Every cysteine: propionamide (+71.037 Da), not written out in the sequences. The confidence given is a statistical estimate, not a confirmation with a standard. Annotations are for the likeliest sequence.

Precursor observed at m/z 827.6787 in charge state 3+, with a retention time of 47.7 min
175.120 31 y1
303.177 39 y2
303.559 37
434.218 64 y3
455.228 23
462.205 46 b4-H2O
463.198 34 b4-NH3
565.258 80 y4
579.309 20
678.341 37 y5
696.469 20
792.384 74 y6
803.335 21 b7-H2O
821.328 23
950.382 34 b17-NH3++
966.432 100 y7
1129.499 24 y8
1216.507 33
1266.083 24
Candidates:
1) QHVDPDETGGNDSYCNLMMQR - very high
Modifications: only the fixed ones; Chemical formula: C99H153N31O38S3; Calculated monoisotopic mass: 2480.0155 Da; Mass error: -0.5 ppm; Cleavages seen: 8 of 20; Organism: Bos taurus; Neutral mass: 2480.014 Da; Residues whose order the peaks leave open: Q1-S13

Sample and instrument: Species sampled: Bos taurus. Recorded for this sample: strain: German Holstein; material: kidney cortex and medulla; medium: total mixed ration, 15% crude protein. Protein digestion was performed with trypsin. Spectra from Q Exactive HF.